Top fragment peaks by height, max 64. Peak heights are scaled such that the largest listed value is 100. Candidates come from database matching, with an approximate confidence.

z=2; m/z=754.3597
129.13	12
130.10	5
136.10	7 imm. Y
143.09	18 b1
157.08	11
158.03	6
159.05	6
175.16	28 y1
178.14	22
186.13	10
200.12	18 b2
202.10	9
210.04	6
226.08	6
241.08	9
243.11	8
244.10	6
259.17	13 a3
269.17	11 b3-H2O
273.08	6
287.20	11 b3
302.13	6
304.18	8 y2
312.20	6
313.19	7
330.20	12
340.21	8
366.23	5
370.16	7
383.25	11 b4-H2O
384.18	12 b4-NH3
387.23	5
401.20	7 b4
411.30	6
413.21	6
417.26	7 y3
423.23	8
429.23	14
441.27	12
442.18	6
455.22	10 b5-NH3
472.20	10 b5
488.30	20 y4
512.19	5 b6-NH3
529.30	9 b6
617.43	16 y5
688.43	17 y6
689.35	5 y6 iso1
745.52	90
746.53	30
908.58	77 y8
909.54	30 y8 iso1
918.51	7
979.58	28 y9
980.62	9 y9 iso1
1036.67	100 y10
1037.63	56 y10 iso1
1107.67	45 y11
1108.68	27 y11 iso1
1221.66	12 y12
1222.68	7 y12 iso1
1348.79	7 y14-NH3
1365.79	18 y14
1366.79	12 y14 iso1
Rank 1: (carb)-VGSNAGAYGAEALER
Reliability: 85%
Not ruled out: anything else (prob. 15%)
Modifications: carbamylation on the N-terminus
Molecular formula: C62H98N20O24
Calculated monoisotopic mass: 1506.7063 Da
Precursor error: -1.0 ppm
Explained intensity: 65%
Bonds covered: 13 of 14
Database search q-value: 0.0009
Neutral mass: 1506.705 Da
Order not shown by the fragments: Y8-G9

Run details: Enzyme used for proteolysis: trypsin. The data were collected using HCD fragmentation. Fragment masses are of low resolution, good to about 0.5 m/z.